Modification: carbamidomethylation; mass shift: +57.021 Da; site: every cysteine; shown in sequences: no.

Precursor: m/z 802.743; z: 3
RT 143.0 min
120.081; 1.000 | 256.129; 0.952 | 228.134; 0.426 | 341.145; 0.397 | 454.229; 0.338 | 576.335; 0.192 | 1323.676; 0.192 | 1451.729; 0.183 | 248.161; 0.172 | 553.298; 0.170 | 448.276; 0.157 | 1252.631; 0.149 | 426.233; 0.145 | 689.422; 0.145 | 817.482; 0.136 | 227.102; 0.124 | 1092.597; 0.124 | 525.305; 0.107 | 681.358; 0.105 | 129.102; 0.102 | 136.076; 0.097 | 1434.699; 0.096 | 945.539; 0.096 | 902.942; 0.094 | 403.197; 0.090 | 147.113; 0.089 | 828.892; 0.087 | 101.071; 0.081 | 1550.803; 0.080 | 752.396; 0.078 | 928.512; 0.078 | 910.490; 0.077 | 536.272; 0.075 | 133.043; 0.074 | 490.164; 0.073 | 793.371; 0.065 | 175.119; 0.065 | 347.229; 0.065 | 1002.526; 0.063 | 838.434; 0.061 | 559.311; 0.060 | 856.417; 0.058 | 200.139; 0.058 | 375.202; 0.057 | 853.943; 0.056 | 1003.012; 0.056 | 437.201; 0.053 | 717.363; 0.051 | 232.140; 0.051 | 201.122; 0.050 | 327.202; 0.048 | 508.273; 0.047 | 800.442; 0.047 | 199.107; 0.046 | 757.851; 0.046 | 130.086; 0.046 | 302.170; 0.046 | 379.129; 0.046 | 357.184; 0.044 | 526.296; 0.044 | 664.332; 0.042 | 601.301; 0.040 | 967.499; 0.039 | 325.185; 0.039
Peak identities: 101.071 is immonium Q, 120.081 is immonium F, 129.102 is y1-H2O, 130.086 is y1-NH3, 133.043 is immonium C(cam), 147.113 is y1, 199.107 is int PE-CO, 201.122 is int TV, 227.102 is int PE, 228.134 is a2, 248.161 is y2, 256.129 is b2, 302.170 is int TVT, 327.202 is int NLV, 341.145 is int PEN, 347.229 is y3, 375.202 is a3, 403.197 is b3, 448.276 is y4, 454.229 is int PENL, 553.298 is int PENLV, 559.311 is y5-NH3, 576.335 is y5, 681.358 is int PENLVQ, 689.422 is y6, 717.363 is y12-H2O^2, 800.442 is y7-NH3, 817.482 is y7, 856.417 is b7, 928.512 is y8-NH3, 945.539 is y8, 1002.526 is y17^2, 1092.597 is y9, 1252.631 is y10, 1323.676 is y11, 1434.699 is y12-NH3, 1451.729 is y12, 1550.803 is y13
Interpretation: (fo)-NLFPENLVQACFQQIQTVTK - 80% / something else - 20%
Precursor neutral mass: 2405.207 Da

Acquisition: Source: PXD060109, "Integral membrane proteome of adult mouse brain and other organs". Derived from Mus musculus. The sample: genotype: wild type; material: forebrain; extract: integral membrane fraction (carbonate-extracted); time: adult. Proteins were cut into peptides with trypsin.